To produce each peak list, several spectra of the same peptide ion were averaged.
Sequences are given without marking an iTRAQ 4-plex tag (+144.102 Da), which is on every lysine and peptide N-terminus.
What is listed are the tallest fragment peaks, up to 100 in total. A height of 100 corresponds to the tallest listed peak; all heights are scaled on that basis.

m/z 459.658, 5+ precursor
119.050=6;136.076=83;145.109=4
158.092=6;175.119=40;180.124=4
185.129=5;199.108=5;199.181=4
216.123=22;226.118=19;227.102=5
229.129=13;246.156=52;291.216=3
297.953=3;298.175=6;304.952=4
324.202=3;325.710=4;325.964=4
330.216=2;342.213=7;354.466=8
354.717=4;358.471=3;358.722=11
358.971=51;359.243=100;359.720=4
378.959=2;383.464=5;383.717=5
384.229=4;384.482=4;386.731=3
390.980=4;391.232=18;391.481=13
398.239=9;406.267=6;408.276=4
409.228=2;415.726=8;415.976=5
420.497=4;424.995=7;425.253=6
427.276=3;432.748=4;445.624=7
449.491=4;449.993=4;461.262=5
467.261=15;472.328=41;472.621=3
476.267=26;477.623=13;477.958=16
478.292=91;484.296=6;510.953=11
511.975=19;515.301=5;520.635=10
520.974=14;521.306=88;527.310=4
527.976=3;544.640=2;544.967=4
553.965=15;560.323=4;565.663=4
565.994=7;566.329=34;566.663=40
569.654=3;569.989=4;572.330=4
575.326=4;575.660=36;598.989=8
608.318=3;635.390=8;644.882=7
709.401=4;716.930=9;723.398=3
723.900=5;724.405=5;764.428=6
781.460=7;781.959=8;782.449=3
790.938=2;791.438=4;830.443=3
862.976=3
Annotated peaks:
  175.119 y1
  246.156 y2
  359.243 y3
  180.124 y3++
  472.328 y4
  635.390 y5
  764.428 y6
  461.262 y10+++
  510.953 b8+++
  830.443 b9++
  553.965 b9+++
  608.318 b10+++
  158.092 y1-NH3
  229.129 y2-NH3
  342.213 y3-NH3
  408.276 b4-H3PO4++
  716.930 b8-H3PO4++
  781.460 b9-H3PO4++
  862.976 b10-H3PO4++
  136.076 imm Y
  145.109 intact tag
  781.959 b9-H3PO4++ isotope
  782.449 b9-H3PO4++ 2nd isotope
Top candidate: KKGS(ph)EKTDEYLLAR - moderate, 80% or KKGSEKT(ph)DEYLLAR - very weak, 20%
These differ only in where the modification sits.
From protein: Disabled homolog 2 (Dab2, P98078); Organism: Mus musculus

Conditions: Taxonomy: Mus musculus. Precursor fragmentation: HCD.